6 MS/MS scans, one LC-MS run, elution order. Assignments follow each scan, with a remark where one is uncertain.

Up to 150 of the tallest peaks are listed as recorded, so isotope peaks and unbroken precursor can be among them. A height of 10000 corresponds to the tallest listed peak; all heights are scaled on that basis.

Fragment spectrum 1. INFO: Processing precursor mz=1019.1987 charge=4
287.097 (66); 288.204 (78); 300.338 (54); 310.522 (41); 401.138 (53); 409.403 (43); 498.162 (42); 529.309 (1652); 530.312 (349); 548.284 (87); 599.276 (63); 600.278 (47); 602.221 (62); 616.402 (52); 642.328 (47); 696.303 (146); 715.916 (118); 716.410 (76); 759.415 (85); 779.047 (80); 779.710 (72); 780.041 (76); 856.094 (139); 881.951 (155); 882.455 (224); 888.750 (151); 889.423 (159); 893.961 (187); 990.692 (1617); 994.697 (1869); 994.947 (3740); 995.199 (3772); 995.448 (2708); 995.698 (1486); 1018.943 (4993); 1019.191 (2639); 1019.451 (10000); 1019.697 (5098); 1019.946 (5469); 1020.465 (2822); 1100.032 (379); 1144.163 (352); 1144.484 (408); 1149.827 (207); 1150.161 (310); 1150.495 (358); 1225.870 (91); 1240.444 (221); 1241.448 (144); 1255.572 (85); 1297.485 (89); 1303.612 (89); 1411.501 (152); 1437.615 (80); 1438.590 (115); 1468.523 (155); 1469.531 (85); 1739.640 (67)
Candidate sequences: {"NGDNNSSNHNGEGNGPSSHSAVGPSFTGRTEPSKS(ph)PGSLR": 0.80}
Labelled peaks: [(287.097, "b3"), (288.204, "y2"), (401.138, "b4"), (498.162, "b5-NH3"), (529.309, "y5"), (530.312, "y5 M+1"), (602.221, "b6"), (696.303, "y6"), (779.047, "y22+++"), (994.697, "p-H3PO4++++"), (994.947, "p-H3PO4++++ M+1"), (995.199, "p-H3PO4++++ M+2"), (995.448, "p-H3PO4++++ M+3"), (1019.191, "p++++"), (1240.444, "b12"), (1241.448, "b12 M+1"), (1297.485, "b13"), (1303.612, "y25++"), (1411.501, "b14"), (1468.523, "b15"), (1469.531, "b15 M+1"), (1739.640, "b18")]

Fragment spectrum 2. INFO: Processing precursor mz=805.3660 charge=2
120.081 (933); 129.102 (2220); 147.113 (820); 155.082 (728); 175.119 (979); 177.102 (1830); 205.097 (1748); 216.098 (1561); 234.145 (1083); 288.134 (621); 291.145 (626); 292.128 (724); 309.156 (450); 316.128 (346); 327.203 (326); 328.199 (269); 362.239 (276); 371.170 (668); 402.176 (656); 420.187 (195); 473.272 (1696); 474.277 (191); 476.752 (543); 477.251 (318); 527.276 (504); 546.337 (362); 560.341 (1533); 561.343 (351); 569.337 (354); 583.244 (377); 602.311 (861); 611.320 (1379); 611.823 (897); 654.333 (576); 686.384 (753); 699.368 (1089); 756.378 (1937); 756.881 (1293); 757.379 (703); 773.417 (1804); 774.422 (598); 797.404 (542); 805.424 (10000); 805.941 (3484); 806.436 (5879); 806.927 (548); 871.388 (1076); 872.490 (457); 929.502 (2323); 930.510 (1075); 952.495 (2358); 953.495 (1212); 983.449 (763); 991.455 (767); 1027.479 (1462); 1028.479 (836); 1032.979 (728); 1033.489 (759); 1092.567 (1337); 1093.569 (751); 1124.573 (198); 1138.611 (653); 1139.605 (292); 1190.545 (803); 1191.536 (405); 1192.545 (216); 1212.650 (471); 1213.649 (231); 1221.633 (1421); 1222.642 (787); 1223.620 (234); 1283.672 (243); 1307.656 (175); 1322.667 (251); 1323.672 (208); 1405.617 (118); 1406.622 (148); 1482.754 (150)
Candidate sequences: {"GFSQYGVSGS(ph)PTKSK": 0.98}
Labelled peaks: [(120.081, "Imm-F"), (129.102, "y1-H2O"), (147.113, "y1"), (177.102, "a2"), (205.097, "b2"), (216.098, "SQ internal"), (234.145, "y2"), (292.128, "b3"), (327.203, "PTK internal"), (362.239, "y3"), (402.176, "b4-H2O"), (420.187, "b4"), (560.341, "y5"), (561.343, "y5 M+1"), (583.244, "b5"), (654.333, "y13-H3PO4++"), (686.384, "y7-H3PO4"), (756.378, "p-H3PO4++"), (756.881, "p-H3PO4++ M+1"), (757.379, "p-H3PO4++ M+2"), (773.417, "y8-H3PO4"), (774.422, "y8-H3PO4 M+1"), (871.388, "y8"), (872.490, "y9-H3PO4"), (929.502, "y10-H3PO4"), (930.510, "y10-H3PO4 M+1"), (1027.479, "y10"), (1028.479, "y10 M+1"), (1092.567, "y11-H3PO4"), (1093.569, "y11-H3PO4 M+1"), (1190.545, "y11"), (1307.656, "y13-H3PO4"), (1405.617, "y13"), (1406.622, "y13 M+1")]

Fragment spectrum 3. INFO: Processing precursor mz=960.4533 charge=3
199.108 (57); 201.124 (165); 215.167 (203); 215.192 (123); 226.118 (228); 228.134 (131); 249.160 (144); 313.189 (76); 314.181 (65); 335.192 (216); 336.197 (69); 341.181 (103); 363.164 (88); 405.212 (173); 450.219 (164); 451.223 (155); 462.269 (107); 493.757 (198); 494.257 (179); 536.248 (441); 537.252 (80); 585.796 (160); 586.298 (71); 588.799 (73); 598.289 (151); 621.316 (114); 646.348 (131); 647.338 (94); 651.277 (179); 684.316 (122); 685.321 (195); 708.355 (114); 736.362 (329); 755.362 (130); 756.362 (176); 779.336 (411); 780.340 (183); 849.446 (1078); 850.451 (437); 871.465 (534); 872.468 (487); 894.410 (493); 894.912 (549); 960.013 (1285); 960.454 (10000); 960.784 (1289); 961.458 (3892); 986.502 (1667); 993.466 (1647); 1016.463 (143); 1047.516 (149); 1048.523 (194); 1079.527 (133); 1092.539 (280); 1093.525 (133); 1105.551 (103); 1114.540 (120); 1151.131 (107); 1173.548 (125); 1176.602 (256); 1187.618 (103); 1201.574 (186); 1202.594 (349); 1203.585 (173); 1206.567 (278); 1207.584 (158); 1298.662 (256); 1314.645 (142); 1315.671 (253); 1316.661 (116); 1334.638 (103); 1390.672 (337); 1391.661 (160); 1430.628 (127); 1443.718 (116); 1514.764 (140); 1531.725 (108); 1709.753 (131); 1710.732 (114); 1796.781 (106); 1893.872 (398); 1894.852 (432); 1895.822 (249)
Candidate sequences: {"TRDYTVLHPSCLSVCNVTIQDTM(ox)E(-h2o)R": 0.10, "TRDYTVLHPSCLS(-h2o)VCNVTIQDTM(ox)ER": 0.05, "TRDYTVLHPSCLSVCNVTIQDT(-h2o)M(ox)ER": 0.05, "TRDYTVLHPSCLSVCNVTIQD(-h2o)TM(ox)ER": 0.05}
Labelled peaks (best match): [(493.757, "b8++"), (494.257, "b8++ M+1"), (536.248, "b4"), (537.252, "b4 M+1"), (585.796, "b10++"), (586.298, "b10++ M+1"), (685.321, "b12-NH3++"), (736.362, "b6"), (849.446, "b7"), (850.451, "b7 M+1"), (960.454, "p+++"), (960.784, "p+++ M+1"), (986.502, "b8"), (1173.548, "b21++"), (1709.753, "y15"), (1796.781, "y16"), (1893.872, "y17")]

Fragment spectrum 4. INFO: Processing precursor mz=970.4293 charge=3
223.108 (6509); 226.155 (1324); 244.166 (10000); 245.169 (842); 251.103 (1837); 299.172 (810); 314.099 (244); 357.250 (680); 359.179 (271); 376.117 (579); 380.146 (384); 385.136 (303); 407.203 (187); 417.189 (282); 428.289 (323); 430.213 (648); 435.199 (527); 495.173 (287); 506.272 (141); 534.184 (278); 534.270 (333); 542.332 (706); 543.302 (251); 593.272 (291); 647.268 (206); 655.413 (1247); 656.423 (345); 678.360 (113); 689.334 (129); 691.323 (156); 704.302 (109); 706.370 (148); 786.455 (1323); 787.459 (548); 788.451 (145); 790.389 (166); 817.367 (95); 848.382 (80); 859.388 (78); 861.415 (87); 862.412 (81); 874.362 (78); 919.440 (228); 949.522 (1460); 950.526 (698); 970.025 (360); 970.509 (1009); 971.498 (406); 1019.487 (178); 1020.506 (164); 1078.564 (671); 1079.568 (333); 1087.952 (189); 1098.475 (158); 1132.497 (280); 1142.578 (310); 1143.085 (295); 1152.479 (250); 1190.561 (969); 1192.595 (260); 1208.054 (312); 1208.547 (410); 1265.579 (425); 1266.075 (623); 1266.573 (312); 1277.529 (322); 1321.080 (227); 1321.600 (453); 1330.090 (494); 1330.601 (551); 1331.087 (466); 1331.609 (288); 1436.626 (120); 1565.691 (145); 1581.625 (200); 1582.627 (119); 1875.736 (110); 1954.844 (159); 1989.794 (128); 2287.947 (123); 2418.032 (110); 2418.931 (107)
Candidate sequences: {"SYEDCTSGIM(ox)E(-h2o)DSAIKCEYMLNAIPK": 0.10, "SYEDCTS(-h2o)GIM(ox)EDSAIKCEYMLNAIPK": 0.10, "SYEDCTSGIM(ox)ED(-h2o)SAIKCEYMLNAIPK": 0.10, "SYEDCTSGIM(ox)EDS(-h2o)AIKCEYMLNAIPK": 0.10}
Labelled peaks (best match): [(223.108, "a2"), (226.155, "y2-H2O"), (244.166, "y2"), (245.169, "y2 M+1"), (251.103, "b2"), (299.172, "LNA internal"), (314.099, "E(-h2o)DS internal"), (357.250, "y3"), (380.146, "b3"), (385.136, "E(-h2o)DSA internal"), (428.289, "y4"), (430.213, "MLNA internal"), (495.173, "b4"), (542.332, "y5"), (655.413, "y6"), (786.455, "y7"), (787.459, "y7 M+1"), (949.522, "y8"), (950.526, "y8 M+1"), (1078.564, "y9"), (1079.568, "y9 M+1"), (1208.054, "y22++"), (1208.547, "y22++ M+1"), (1265.579, "y23++"), (1266.075, "y23++ M+1"), (1266.573, "y23++ M+2"), (1321.080, "y24-H2O++"), (1330.090, "y24++"), (1330.601, "y24++ M+1")]

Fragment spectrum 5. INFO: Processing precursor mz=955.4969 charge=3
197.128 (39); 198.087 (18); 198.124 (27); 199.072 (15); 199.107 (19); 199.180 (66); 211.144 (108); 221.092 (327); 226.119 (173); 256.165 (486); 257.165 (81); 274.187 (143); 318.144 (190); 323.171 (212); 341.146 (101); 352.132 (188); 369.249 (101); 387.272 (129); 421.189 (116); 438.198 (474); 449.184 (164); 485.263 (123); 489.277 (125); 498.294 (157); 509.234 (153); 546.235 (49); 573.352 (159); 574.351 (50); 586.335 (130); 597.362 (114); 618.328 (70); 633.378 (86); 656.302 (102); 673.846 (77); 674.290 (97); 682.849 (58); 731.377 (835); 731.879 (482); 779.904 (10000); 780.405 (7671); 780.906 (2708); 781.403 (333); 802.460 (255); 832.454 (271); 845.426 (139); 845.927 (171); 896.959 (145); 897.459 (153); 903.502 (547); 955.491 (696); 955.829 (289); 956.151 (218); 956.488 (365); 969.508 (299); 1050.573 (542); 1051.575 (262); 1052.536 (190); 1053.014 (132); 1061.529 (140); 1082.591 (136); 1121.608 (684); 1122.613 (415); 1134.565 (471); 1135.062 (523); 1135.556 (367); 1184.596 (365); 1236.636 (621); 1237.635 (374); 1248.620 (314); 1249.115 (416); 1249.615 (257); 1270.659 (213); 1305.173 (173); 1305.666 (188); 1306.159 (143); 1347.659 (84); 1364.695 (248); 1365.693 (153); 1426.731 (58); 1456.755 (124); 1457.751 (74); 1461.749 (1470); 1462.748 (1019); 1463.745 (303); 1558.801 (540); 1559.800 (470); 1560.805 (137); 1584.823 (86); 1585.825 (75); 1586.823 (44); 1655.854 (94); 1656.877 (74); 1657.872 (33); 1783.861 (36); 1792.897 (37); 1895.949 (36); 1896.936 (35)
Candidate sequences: {"AALLEVFQEAHAQSVGMLHLTESINR": 0.40}
Labelled peaks: [(256.165, "b3"), (369.249, "b4"), (485.263, "y8++"), (489.277, "y4"), (498.294, "b5"), (597.362, "b6"), (618.328, "y5"), (832.454, "y7"), (896.959, "y16++"), (897.459, "y16++ M+1"), (955.491, "p+++"), (955.829, "p+++ M+1"), (969.508, "y8"), (1082.591, "y9"), (1134.565, "y20++"), (1135.062, "y20++ M+1"), (1135.556, "y20++ M+2"), (1248.620, "y22++"), (1249.115, "y22++ M+1"), (1249.615, "y22++ M+2"), (1270.659, "y11"), (1305.173, "y23++"), (1305.666, "y23++ M+1"), (1306.159, "y23++ M+2"), (1456.755, "y13"), (1457.751, "y13 M+1"), (1584.823, "y14"), (1585.825, "y14 M+1"), (1586.823, "y14 M+2"), (1655.854, "y15"), (1792.897, "y16"), (1895.949, "b18"), (1896.936, "b18 M+1")]

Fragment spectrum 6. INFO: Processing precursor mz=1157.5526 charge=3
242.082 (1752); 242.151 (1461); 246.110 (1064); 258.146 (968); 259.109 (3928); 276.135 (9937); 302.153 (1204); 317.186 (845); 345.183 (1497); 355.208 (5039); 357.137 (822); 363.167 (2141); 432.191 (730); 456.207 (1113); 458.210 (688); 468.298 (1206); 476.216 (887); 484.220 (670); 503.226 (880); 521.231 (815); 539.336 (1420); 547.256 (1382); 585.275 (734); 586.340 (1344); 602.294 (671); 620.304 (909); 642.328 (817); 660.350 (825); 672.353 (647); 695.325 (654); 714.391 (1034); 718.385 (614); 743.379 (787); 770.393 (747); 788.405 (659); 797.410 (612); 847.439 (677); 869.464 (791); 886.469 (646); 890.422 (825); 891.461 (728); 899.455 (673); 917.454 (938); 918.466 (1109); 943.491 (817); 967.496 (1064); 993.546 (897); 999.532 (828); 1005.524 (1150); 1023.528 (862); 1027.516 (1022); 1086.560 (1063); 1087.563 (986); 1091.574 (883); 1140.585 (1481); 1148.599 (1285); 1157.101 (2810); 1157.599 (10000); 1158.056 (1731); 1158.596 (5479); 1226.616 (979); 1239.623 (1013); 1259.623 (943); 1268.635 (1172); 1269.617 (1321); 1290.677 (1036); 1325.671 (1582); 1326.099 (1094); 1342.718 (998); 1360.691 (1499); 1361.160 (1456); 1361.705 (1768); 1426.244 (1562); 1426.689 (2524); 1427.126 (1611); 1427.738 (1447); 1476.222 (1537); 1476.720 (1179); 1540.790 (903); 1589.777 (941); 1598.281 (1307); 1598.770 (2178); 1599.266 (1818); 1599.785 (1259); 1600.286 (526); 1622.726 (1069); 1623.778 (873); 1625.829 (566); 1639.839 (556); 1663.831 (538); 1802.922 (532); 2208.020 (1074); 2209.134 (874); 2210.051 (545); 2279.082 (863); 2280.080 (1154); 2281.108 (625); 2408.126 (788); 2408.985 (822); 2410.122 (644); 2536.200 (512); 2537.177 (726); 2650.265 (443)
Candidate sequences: none found

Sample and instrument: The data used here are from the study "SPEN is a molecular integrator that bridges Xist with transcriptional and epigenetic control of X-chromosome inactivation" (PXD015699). This one is from Mus musculus. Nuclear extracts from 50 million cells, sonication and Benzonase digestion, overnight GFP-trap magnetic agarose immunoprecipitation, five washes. Sample conditions: material: nuclear extract; extract: GFP-trap immunoprecipitate. The digesting enzyme was trypsin. The mass spectrometer used was Q Exactive HF-X, with HCD as the fragmentation method.